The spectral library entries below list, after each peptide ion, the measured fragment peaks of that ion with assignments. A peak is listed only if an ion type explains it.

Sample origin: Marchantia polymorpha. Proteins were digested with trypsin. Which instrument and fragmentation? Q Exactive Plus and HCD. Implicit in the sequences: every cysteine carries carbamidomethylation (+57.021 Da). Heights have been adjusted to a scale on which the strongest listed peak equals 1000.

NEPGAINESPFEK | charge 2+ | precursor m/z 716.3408
```
102.0550  63 <imm. E>
127.0866  20 <int. PG-CO>
129.1021  36 <y1-H2O+>
130.0864  22 <y1-NH3+>
147.1125  71 <y1+>
155.0808  89 <int. PG>
216.0973  237 <a2+>
226.0822  122 <b2-H2O+>
226.1176  155 <int. PGA>
244.0920  142 <b2+>
258.1441  25 <y2-H2O+>
276.1538  35 <y2+>
339.2006  61 <int. PGAI>
341.1453  23 <b3+>
374.1707  21 <int. PFE>
381.1406  12 <b4-NH3+>
423.2232  19 <y3+>
452.1776  13 <b5-NH3+>
453.2445  13 <int. PGAIN>
469.2029  14 <b5+>
520.2753  156 <y4+>
565.2630  18 <b6-NH3+>
582.2867  42 <b6+>
585.7874  30 <y11-H2O++>
589.2949  11 <y5-H2O+>
594.7969  1000 <y11++>
607.3068  134 <y5+>
718.3392  13 <y6-H2O+>
736.3471  54 <y6+>
833.3658  23 <y7-NH3+>
850.3920  250 <y7+>
963.4760  151 <y8+>
1034.5121  55 <y9+>
1091.5350  155 <y10+>
1188.5858  353 <y11+>
```
P(correct): 0.99